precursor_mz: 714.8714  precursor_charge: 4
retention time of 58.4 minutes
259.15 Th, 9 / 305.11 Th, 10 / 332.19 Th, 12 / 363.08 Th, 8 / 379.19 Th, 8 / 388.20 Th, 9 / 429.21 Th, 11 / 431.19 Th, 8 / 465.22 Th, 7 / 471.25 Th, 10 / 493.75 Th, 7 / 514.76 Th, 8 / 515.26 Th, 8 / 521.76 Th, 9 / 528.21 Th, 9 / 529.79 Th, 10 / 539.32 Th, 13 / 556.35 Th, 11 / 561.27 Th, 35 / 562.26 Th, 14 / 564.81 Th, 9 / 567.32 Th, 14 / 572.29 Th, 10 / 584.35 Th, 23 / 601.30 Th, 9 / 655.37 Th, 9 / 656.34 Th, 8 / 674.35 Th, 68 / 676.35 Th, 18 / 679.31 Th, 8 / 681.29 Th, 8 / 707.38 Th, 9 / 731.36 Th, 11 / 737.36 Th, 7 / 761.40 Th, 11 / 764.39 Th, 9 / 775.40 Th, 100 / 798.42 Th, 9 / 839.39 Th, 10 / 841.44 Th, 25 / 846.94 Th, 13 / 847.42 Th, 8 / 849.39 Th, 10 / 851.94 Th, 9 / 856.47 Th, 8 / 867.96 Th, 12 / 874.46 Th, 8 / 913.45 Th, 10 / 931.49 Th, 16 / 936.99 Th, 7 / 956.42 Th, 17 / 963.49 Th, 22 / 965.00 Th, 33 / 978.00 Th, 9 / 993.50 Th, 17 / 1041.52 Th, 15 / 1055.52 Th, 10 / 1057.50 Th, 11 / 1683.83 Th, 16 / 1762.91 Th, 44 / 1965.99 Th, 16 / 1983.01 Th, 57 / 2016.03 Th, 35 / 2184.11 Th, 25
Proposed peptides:
  KENVIAGESGGITQHIGAYGVTLDNGQK [confident]
Precursor mass error: +5.3 ppm; Matched intensity: 64%; Bonds covered: 14 of 27; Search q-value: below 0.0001; Protein's organism: Flavobacterium johnsoniae; Order taken from the database: K1-V4, G7-E8, I12-H15, I16-A18, D24-N25, G26-K28
Ions assigned:
259.15 Th, 9 <unassigned> / 305.11 Th, 10 <unassigned> / 332.19 Th, 12 <y3> / 363.08 Th, 8 <unassigned> / 379.19 Th, 8 <y7-H2O++> / 388.20 Th, 9 <y7++> / 429.21 Th, 11 <y4-NH3> / 431.19 Th, 8 <unassigned> / 465.22 Th, 7 <unassigned> / 471.25 Th, 10 <b4> / 493.75 Th, 7 <unassigned> / 514.76 Th, 8 <unassigned> / 515.26 Th, 8 <unassigned> / 521.76 Th, 9 <b11++> / 528.21 Th, 9 <unassigned> / 529.79 Th, 10 <unassigned> / 539.32 Th, 13 <unassigned> / 556.35 Th, 11 <unassigned> / 561.27 Th, 35 <y5> / 562.26 Th, 14 <unassigned> / 564.81 Th, 9 <unassigned> / 567.32 Th, 14 <b5-NH3> / 572.29 Th, 10 <unassigned> / 584.35 Th, 23 <b5> / 601.30 Th, 9 <unassigned> / 655.37 Th, 9 <b6> / 656.34 Th, 8 <y6-H2O> / 674.35 Th, 68 <y6> / 676.35 Th, 18 <unassigned> / 679.31 Th, 8 <unassigned> / 681.29 Th, 8 <unassigned> / 707.38 Th, 9 <unassigned> / 731.36 Th, 11 <unassigned> / 737.36 Th, 7 <unassigned> / 761.40 Th, 11 <b15++> / 764.39 Th, 9 <unassigned> / 775.40 Th, 100 <y7> / 798.42 Th, 9 <unassigned> / 839.39 Th, 10 <unassigned> / 841.44 Th, 25 <b8> / 846.94 Th, 13 <unassigned> / 847.42 Th, 8 <unassigned> / 849.39 Th, 10 <unassigned> / 851.94 Th, 9 <unassigned> / 856.47 Th, 8 <y8-H2O> / 867.96 Th, 12 <unassigned> / 874.46 Th, 8 <y8> / 913.45 Th, 10 <unassigned> / 931.49 Th, 16 <y9> / 936.99 Th, 7 <unassigned> / 956.42 Th, 17 <unassigned> / 963.49 Th, 22 <b19++> / 965.00 Th, 33 <y19++> / 978.00 Th, 9 <unassigned> / 993.50 Th, 17 <unassigned> / 1041.52 Th, 15 <b21++> / 1055.52 Th, 10 <unassigned> / 1057.50 Th, 11 <unassigned> / 1683.83 Th, 16 <y16-H2O> / 1762.91 Th, 44 <b18> / 1965.99 Th, 16 <b20-NH3> / 1983.01 Th, 57 <b20> / 2016.03 Th, 35 <y20> / 2184.11 Th, 25 <y22-H2O>

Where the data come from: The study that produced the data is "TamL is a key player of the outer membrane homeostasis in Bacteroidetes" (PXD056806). Source organism: Flavobacterium johnsoniae. Sample details: medium: CYE medium. Peptides were generated by digestion with trypsin. Acquisition instrument: timsTOF Pro.